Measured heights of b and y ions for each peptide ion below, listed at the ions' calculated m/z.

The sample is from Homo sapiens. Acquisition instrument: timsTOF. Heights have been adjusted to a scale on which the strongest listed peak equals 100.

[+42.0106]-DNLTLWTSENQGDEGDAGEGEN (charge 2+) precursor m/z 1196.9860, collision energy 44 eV
319.125 59 y3
385.172 80 b3
448.167 58 y4
486.219 75 b4
505.189 100 y5
576.226 43 y6
599.304 26 b5
691.253 51 y7
748.274 78 y8
785.383 26 b6
877.317 26 y9
886.430 40 b7
973.463 46 b8
992.344 53 y10
1049.365 42 y11
1102.505 23 b9
1177.424 24 y12
1216.548 51 b10
1291.467 26 y13
1344.607 35 b11
1420.510 45 y14
1507.542 19 y15
1608.589 24 y16

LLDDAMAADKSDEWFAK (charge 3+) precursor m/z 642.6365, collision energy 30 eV
342.202 18 b3
365.218 16 y3
457.229 14 b4
505.751 24 y8^2
551.298 9 y4
566.271 17 b11^2
598.783 24 y10^2
634.301 44 y11^2
680.340 11 y5
688.306 21 b13^2
699.822 12 y12^2
735.340 21 y13^2
792.854 36 y14^2
850.367 100 y15^2
882.399 23 y7
906.909 15 y16^2
1010.494 11 y8
1125.521 7 y9
1196.558 11 y10

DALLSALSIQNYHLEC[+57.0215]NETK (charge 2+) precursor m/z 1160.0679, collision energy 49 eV
684.393 94 b7
771.425 76 b8
780.319 71 y6
1289.674 77 b12
1307.568 40 y10
1435.627 100 y11
1548.711 38 y12

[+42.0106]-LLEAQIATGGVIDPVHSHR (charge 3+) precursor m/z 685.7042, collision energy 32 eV
269.186 34 b2
366.699 48 y6^2
398.229 71 b3
399.210 24 y3
424.212 60 y7^2
469.266 33 b4
480.754 27 y8^2
530.288 40 y9^2
536.269 36 y4
558.799 45 y10^2
587.310 40 y11^2
597.324 34 b5
637.834 47 y12^2
673.352 100 y13^2
710.408 38 b6
729.894 44 y14^2
732.390 75 y6
781.445 43 b7
793.924 29 y15^2
829.442 90 y16^2
847.417 42 y7
882.493 12 b8
893.963 88 y17^2
950.505 36 y18^2
960.501 69 y8
1059.569 13 y9
1116.591 10 y10
1173.612 17 y11
1274.660 23 y12
1345.697 16 y13

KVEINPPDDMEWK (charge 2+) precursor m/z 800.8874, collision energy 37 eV
333.192 89 y2
357.213 47 b3
470.297 84 b4
584.340 73 b5
593.275 64 y4
681.393 39 b6
920.382 52 y7
1008.500 49 b9
1017.435 81 y8
1131.478 26 y9
1244.562 27 y10
1268.583 75 b11
1373.604 100 y11
1454.662 36 b12
1472.673 53 y12

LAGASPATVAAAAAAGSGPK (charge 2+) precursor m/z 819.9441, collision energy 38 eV
242.150 38 b3
301.187 39 y3
313.187 42 b4
400.219 47 b5
445.241 45 y5
497.272 68 b6
516.278 71 y6
568.309 86 b7
587.315 82 y7
658.352 71 y8
669.357 56 b8
729.389 100 y9
768.425 53 b9
800.426 42 y10
839.462 16 b10
871.463 56 y11
910.499 19 b11
970.532 49 y12
1071.579 37 y13
1123.611 36 b14
1239.669 65 y15
1326.701 20 y16

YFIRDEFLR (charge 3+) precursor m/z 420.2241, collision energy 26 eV
288.203 27 y2
418.225 39 y6^2
435.271 22 y3
474.767 100 y7^2
548.301 66 y8^2
564.314 33 y4
679.341 18 y5
695.351 48 b5
824.394 31 b6
948.526 14 y7

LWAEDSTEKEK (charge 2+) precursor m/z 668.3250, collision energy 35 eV
300.171 100 b2
371.208 88 b3
404.250 60 y3
634.341 90 y5
721.373 75 y6
836.400 46 y7
932.400 62 b8
965.442 67 y8
1036.479 57 y9
1189.537 74 b10